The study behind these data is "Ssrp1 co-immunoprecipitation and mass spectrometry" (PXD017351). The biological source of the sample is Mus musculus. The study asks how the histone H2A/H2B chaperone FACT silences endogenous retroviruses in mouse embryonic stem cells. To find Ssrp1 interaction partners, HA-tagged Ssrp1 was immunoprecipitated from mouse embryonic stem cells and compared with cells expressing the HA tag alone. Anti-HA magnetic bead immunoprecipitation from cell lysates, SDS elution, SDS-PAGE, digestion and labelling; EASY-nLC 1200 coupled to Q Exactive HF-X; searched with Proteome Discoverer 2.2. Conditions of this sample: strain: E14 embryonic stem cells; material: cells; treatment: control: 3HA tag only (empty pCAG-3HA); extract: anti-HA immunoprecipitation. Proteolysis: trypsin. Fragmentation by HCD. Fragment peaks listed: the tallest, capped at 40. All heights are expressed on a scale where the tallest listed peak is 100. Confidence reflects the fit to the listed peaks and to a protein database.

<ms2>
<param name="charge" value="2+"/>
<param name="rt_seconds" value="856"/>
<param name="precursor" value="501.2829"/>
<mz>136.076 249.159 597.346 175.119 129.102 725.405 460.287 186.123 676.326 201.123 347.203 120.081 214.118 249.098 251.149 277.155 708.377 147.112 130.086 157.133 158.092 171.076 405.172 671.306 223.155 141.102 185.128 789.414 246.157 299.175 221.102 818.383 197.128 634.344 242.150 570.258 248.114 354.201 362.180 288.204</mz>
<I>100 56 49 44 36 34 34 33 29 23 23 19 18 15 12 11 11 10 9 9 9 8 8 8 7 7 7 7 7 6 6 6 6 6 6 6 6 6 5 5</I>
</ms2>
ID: YLQHLTAR [99%]
PTMs: none
Formula: C45H72N14O12
Mass error: +5.8 ppm
Bond coverage: 6 of 7
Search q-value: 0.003
Protein match: Lamina-associated polypeptide 2, isoforms alpha/zeta (Tmpo, Q61033)
Position in protein: 41-48
Stretches of unproven order: Y1-L2
Ions assigned:
136.076 Imm-Y
249.159 a2
597.346 y5
175.119 y1
725.405 y6
460.287 y4
347.203 y3
251.149 int(HL)
277.155 b2
708.377 y6-17
158.092 y1-17
223.155 int(HL-28)
246.157 y2
299.175 y5^2
242.150 int(LQ)
354.201 y6-18^2